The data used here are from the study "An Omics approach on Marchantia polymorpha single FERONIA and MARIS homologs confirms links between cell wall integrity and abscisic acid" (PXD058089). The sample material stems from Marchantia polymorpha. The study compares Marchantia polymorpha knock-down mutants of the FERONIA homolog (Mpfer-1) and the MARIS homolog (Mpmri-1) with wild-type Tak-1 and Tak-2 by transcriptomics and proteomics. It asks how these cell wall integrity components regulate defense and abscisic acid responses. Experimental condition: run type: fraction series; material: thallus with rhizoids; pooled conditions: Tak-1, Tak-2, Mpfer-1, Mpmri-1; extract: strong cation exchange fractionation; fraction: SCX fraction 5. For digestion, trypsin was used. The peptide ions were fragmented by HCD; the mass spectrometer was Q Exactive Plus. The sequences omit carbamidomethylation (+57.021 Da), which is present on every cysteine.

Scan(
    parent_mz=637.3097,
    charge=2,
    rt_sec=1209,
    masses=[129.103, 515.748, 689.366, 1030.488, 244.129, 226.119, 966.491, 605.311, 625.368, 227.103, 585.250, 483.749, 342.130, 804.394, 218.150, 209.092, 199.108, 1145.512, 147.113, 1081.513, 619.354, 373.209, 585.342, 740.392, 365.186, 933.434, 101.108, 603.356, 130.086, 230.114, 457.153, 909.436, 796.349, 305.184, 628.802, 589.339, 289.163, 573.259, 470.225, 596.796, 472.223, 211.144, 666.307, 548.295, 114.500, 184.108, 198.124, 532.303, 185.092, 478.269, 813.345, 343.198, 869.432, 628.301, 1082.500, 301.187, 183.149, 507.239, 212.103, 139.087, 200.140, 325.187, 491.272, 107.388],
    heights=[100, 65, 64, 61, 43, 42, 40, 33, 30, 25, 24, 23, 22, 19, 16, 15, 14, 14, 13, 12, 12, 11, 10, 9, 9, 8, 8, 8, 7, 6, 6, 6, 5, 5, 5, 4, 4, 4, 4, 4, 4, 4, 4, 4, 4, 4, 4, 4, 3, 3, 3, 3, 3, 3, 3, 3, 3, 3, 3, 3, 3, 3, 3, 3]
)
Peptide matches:
1. KDPEDPNLM(+15.99)AK - confident
Modifications: oxidation on M9
Formula: C53H88N14O20S
Matched intensity: 85%
Cleavages seen: 9 of 10
Order taken from the database: P6-N7
Peak annotations:
101.108  a(1)
129.103  y(1)-H2O
130.086  y(1)-NH3
147.113  y(1)
184.108  int PN-CO
200.140  y(2)-H2O
212.103  int PN
218.150  y(2)
226.119  b(2)-H2O
227.103  b(2)-NH3
244.129  b(2)
301.187  y(3)-CH4SO
325.187  int PNL
342.130  int DPE
365.186  y(3)
457.153  int DPED
470.225  b(4)
472.223  int PNLM(+15.99)
478.269  y(4)
483.749  y(9)-CH4SO++
507.239  y(9)-NH3++
515.748  y(9)++
573.259  y(10)++
585.250  b(5)
605.311  prec-CH4SO++
625.368  y(6)-CH4SO
628.301  prec-H2O++
628.802  prec-H2O++ iso1
666.307  int PEDPNL
689.366  y(6)
740.392  y(7)-CH4SO
796.349  b(7)
804.394  y(7)
869.432  y(8)-CH4SO
909.436  b(8)
933.434  y(8)
966.491  y(9)-CH4SO
1030.488  y(9)
1081.513  y(10)-CH4SO
1145.512  y(10)